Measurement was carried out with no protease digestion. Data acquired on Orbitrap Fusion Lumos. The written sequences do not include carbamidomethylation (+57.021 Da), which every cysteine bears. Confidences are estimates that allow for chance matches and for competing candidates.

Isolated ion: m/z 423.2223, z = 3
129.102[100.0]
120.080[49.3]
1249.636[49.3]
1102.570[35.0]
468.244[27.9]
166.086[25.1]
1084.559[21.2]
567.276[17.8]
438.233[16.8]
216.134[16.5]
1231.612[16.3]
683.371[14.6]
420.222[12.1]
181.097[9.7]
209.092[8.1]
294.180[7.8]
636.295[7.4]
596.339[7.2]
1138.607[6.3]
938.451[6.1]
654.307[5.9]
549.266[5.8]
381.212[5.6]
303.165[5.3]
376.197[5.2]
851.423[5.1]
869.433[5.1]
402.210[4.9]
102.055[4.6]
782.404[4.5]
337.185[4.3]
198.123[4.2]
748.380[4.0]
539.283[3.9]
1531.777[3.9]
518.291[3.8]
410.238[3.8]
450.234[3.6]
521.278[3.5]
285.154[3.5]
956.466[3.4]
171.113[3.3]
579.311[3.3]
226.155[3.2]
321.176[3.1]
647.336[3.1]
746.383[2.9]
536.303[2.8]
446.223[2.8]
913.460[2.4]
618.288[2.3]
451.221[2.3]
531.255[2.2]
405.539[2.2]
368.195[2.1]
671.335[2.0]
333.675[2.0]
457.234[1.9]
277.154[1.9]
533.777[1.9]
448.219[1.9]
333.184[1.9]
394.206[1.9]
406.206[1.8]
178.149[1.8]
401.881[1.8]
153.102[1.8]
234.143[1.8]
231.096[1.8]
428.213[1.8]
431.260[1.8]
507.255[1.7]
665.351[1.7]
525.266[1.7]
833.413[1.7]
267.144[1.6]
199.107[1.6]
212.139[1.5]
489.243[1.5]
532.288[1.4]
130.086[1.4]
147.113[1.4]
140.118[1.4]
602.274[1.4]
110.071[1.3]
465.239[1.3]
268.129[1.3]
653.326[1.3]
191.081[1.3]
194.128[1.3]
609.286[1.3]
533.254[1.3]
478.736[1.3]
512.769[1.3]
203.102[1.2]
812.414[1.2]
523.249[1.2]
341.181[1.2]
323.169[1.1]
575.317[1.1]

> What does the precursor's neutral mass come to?
Using (m/z − 1.00728) × 3, the mass is 1266.645 Da.

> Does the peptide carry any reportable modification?
No, nothing to report.

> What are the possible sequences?
EPKTESKSSKF
Probability: 99%
Other candidates: n/a

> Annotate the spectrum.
{"102.06": "a1", "120.08": "Imm-F", "166.09": "y1", "198.12": "int(SK-H2O)", "199.11": "a2", "203.10": "int(TE-CO)", "209.09": "b2-H2O", "216.13": "int(SK)", "226.16": "int(PK)", "231.10": "int(TE)", "277.15": "y2-NH3", "285.15": "int(SKS-H2O)", "294.18": "y2", "303.17": "int(SKS)", "333.18": "y6-H2O^2", "333.68": "y6-NH3^2", "337.19": "b3-H2O", "381.21": "y3", "431.26": "int(KSSK)", "438.23": "b4-H2O", "446.22": "int(KTES)", "450.23": "y4-H2O", "451.22": "y4-NH3", "457.23": "y8^2", "468.24": "y4", "478.74": "b9-H2O^2", "512.77": "y9-NH3^2", "521.28": "y9^2", "567.28": "b5-H2O", "579.31": "y5-NH3", "596.34": "y5", "654.31": "b6-H2O", "683.37": "y6", "782.40": "b7-H2O", "812.41": "y7", "869.43": "b8-H2O", "913.46": "y8", "956.47": "b9-H2O", "1084.56": "b10-H2O", "1102.57": "b10", "1138.61": "y10"}

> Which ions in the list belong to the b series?
b10.

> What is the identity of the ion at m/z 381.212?
The peak at m/z 381.212 comes from y3, that is, the last 3 residues (SKF), charge 1+.

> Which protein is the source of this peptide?
CASP8-associated protein 2 (CASP8AP2, Q9UKL3, Homo sapiens), residues 295 to 305.

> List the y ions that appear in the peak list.
y1, y2, y3, y4, y5, y6, y7, y8, y9 and y10.